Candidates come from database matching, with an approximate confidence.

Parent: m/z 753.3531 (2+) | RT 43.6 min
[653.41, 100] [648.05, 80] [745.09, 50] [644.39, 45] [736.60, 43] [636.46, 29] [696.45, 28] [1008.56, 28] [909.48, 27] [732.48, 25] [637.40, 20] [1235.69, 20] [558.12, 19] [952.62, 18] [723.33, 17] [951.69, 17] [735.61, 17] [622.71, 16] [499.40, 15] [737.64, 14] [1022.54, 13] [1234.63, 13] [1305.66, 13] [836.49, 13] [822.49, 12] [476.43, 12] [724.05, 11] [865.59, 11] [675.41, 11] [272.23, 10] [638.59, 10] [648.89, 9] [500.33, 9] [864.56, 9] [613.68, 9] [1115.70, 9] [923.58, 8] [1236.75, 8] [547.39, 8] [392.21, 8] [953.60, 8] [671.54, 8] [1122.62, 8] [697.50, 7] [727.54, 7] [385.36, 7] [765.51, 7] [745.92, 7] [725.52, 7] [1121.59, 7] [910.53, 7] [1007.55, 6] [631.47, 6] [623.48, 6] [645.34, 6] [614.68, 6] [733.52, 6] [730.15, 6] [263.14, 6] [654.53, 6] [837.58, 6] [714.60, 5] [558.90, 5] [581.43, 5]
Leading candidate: DFEYSEVHNIPR
P(correct): 99%
Formula: C67H96N18O22
Theoretical neutral mass: 1504.6947 Da
Bond coverage: 9 of 11
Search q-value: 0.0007
Protein match: Leucine--tRNA ligase (leuS, A0A1M6BID4)
Residues: 347-358
Species: Butyrivibrio fibrisolvens
Observed mass: 1504.692 Da
Peak labels: 263.14 = b2 | 272.23 = y2 | 385.36 = y3 | 392.21 = b3 | 476.43 = y8++ | 499.40 = y4 | 558.12 = y9++ | 636.46 = y5 | 735.61 = y6 | 864.56 = y7 | 951.69 = y8 | 1007.55 = b8 | 1121.59 = b9 | 1234.63 = b10

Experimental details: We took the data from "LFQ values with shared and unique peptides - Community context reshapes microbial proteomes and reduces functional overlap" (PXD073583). Conditions of this sample: medium: YCFA medium. Enzyme: trypsin. Precursors were fragmented using CID. MS2 resolution: low (0.5 m/z tolerance).